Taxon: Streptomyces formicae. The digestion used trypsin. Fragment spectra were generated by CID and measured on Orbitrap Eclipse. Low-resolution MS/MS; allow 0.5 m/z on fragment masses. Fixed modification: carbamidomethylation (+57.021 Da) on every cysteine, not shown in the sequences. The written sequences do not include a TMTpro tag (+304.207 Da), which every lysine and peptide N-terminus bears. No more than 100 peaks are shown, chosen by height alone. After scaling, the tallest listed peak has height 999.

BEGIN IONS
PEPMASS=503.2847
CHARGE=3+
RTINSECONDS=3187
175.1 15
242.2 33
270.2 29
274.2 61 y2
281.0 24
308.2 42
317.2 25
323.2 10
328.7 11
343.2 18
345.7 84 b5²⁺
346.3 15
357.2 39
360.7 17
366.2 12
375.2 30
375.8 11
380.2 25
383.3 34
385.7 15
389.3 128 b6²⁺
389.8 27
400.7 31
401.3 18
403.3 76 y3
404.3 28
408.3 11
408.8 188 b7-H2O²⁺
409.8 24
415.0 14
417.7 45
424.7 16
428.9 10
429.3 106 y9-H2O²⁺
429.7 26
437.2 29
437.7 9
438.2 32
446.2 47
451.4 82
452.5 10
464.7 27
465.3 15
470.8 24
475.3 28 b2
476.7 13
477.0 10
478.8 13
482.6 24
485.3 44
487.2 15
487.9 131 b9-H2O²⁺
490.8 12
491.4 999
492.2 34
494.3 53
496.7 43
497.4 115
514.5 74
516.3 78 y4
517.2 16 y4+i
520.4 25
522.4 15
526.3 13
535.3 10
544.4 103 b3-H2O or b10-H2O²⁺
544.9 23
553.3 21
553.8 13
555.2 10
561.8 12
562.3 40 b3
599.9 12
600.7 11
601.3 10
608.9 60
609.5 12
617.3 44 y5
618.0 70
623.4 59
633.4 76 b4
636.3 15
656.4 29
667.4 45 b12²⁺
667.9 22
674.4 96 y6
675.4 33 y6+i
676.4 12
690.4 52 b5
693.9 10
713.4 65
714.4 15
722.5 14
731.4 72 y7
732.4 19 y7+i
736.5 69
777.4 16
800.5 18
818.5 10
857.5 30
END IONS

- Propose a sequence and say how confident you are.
  VASAGSGGTLEVR
Confidence: 0.99

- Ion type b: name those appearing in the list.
  b2, b3, b4, b5, b6 and b12.